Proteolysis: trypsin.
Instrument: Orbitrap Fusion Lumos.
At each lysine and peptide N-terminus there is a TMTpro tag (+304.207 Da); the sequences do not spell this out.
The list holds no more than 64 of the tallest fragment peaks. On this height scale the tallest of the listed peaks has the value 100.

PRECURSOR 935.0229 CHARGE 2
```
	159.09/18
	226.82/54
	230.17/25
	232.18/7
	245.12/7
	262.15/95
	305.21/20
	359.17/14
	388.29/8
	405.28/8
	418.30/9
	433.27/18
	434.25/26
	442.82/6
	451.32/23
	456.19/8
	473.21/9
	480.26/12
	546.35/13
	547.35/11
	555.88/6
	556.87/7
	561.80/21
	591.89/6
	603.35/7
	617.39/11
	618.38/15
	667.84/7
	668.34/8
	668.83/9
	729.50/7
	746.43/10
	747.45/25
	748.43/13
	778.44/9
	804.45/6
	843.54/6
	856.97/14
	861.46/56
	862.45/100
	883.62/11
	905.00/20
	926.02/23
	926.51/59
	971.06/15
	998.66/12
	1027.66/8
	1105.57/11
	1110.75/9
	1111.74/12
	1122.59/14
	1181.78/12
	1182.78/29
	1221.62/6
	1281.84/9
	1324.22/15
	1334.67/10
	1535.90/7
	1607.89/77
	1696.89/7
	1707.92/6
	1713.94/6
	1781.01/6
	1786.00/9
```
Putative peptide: LLTDFRSELLDSR [0.90]
Precursor mass error: -0.8 ppm; Share of listed intensity explained: 32%; Bond coverage: 4 of 12
Labelled peaks:
```
	159.09/18 none
	226.82/54 none
	230.17/25 none
	232.18/7 none
	245.12/7 y2-17
	262.15/95 y2
	305.21/20 intact tag
	359.17/14 y3-18
	388.29/8 none
	405.28/8 none
	418.30/9 b1
	433.27/18 none
	434.25/26 none
	442.82/6 none
	451.32/23 none
	456.19/8 none
	473.21/9 none
	480.26/12 none
	546.35/13 none
	547.35/11 none
	555.88/6 none
	556.87/7 none
	561.80/21 y9(2+)
	591.89/6 none
	603.35/7 y5
	617.39/11 none
	618.38/15 none
	667.84/7 none
	668.34/8 none
	668.83/9 none
	729.50/7 none
	746.43/10 none
	747.45/25 none
	748.43/13 none
	778.44/9 none
	804.45/6 b11(2+)
	843.54/6 none
	856.97/14 none
	861.46/56 none
	862.45/100 none
	883.62/11 none
	905.00/20 none
	926.02/23 precursor-18(2+)
	926.51/59 precursor-17(2+)
	971.06/15 none
	998.66/12 none
	1027.66/8 none
	1105.57/11 y9-17
	1110.75/9 none
	1111.74/12 none
	1122.59/14 y9
	1181.78/12 none
	1182.78/29 none
	1221.62/6 none
	1281.84/9 none
	1324.22/15 none
	1334.67/10 none
	1535.90/7 none
	1607.89/77 b11
	1696.89/7 none
	1707.92/6 none
	1713.94/6 none
	1781.01/6 none
	1786.00/9 none
```